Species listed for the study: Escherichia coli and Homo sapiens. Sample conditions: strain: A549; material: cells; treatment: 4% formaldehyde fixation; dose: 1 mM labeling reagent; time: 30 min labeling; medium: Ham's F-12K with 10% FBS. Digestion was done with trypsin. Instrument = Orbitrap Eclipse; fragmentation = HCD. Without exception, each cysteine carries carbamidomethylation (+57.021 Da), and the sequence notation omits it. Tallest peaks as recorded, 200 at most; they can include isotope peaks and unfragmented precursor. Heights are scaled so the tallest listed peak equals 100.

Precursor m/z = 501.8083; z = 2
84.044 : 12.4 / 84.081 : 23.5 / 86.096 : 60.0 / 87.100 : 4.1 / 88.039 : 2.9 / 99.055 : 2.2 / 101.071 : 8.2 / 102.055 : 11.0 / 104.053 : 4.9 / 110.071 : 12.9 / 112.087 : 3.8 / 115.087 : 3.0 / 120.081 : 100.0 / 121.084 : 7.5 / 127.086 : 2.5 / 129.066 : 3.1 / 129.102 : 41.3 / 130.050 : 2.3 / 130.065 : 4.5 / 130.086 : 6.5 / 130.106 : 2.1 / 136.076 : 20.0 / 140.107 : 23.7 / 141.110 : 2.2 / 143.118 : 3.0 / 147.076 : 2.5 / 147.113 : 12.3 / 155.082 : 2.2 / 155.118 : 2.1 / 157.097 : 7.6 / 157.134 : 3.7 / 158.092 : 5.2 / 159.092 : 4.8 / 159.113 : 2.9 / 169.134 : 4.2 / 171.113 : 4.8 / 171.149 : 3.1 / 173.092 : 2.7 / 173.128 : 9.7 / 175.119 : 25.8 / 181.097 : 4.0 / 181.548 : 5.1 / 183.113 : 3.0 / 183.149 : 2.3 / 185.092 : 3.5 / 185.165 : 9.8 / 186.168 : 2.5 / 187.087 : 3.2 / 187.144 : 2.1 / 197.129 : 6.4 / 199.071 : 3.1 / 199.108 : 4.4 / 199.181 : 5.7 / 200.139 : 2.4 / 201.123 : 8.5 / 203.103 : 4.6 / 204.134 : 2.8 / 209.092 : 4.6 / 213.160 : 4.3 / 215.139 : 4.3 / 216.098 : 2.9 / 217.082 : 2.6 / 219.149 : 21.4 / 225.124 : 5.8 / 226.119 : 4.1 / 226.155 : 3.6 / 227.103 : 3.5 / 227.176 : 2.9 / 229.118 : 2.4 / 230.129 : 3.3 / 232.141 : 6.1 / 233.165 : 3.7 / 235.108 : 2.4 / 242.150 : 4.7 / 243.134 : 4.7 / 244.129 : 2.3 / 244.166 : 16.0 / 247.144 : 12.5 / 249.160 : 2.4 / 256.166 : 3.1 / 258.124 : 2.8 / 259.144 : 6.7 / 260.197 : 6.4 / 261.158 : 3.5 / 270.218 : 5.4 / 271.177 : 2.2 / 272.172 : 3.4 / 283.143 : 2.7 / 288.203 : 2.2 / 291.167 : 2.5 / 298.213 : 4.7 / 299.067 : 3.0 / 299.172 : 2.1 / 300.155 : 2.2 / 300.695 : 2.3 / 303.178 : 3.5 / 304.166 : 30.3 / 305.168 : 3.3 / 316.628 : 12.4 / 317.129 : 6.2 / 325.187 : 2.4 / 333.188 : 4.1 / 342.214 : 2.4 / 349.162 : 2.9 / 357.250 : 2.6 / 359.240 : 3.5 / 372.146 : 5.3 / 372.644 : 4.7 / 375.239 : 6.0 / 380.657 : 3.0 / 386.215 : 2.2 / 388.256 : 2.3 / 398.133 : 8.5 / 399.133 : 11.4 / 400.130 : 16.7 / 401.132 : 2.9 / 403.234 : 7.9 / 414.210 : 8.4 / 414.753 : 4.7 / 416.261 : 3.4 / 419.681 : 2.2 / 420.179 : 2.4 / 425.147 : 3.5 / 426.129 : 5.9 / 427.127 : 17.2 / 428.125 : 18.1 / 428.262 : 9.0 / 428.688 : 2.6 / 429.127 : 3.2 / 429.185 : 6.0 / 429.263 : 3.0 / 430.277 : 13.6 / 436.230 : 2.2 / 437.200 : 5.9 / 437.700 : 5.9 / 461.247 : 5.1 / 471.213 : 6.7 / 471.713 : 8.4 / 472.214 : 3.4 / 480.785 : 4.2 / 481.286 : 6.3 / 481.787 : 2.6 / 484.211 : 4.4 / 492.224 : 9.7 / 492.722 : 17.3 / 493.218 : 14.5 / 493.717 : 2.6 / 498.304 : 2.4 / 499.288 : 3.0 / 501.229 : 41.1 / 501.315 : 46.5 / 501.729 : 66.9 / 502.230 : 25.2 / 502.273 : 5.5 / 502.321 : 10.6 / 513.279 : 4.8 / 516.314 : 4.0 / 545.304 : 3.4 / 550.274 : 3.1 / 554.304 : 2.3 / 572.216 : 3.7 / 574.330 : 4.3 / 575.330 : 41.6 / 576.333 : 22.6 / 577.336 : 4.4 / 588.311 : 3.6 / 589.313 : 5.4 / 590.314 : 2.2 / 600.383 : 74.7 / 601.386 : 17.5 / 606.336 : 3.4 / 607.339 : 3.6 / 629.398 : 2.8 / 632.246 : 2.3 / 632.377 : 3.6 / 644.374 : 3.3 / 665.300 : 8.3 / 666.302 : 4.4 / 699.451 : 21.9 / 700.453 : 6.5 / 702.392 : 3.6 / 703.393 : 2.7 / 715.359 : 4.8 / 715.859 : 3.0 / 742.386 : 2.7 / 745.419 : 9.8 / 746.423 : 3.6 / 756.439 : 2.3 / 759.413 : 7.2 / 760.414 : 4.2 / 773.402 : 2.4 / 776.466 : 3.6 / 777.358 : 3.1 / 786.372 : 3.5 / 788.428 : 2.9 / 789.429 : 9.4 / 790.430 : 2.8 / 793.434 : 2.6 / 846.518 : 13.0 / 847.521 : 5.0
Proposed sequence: GVFVVAAK(prop)R (prob. 90%)
Modified residues: propionylation on K8
Share of listed intensity explained: 26%
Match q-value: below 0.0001
From protein: 3-ketoacyl-CoA thiolase, mitochondrial (ACAA2, P42765)
Residues: 6-14
Protein's organism: Homo sapiens
Order taken from the database: G1-V2, V5-A6
Marked peaks:
mz,ion
112.087,immonium R-NH3
120.081,immonium F
121.084,immonium F 13C
129.102,a2+
157.097,b2+
158.092,y1-NH3+
175.119,y1+
242.150,int. VAA
300.695,y5++
304.166,b3+
305.168,b3+ 13C
342.214,y2-NH3+
359.240,y2+
375.239,a4+
403.234,b4+
414.753,b8++
430.277,y3+
600.383,y5+
601.386,y5+ 13C
644.374,b7+
699.451,y6+
700.453,y6+ 13C
846.518,y7+
847.521,y7+ 13C